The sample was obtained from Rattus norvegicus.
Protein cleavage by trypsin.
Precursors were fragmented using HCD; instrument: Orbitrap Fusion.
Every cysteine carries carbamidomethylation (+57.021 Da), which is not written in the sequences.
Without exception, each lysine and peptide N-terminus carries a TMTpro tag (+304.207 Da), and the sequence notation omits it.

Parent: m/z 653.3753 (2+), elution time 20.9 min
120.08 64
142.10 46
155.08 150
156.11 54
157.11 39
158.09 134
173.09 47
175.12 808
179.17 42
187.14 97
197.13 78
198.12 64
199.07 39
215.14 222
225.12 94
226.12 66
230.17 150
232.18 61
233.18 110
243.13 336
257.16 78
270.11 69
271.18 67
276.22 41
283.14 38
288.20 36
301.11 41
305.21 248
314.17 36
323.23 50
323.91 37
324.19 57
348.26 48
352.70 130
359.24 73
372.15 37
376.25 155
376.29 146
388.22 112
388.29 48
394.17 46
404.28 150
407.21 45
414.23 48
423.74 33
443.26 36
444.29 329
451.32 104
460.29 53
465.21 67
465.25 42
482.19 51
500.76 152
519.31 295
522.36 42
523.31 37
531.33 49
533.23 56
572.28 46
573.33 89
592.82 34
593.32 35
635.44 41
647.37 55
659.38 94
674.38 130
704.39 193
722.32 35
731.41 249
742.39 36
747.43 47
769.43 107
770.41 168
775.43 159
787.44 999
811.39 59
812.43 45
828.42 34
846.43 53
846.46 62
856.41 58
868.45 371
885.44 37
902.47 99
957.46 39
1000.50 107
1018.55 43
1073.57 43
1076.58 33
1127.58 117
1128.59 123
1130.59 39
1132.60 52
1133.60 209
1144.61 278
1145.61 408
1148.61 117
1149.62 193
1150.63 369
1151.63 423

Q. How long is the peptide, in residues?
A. 10 residues in total.

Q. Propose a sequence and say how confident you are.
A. VDQGAATALR (confidence 99%)

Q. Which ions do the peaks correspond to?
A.
175.12: y1
288.20: y2
359.24: y3
460.29: y4
531.33: y5
659.38: y7
787.44: y8
902.47: y9
404.28: b1
519.31: b2
647.37: b3
704.39: b4
775.43: b5
846.46: b6
1018.55: b8
157.11: y1-18
158.09: y1-17
271.18: y2-17
443.26: y4-17
257.16: y5-18^2
769.43: y8-18
770.41: y8-17
885.44: y9-17
376.29: a1
747.43: a5
301.11: int(DQG)
372.15: int(DQGA)
305.21: intact tag

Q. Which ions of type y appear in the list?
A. y1, y2, y3, y4, y5, y7, y8 and y9.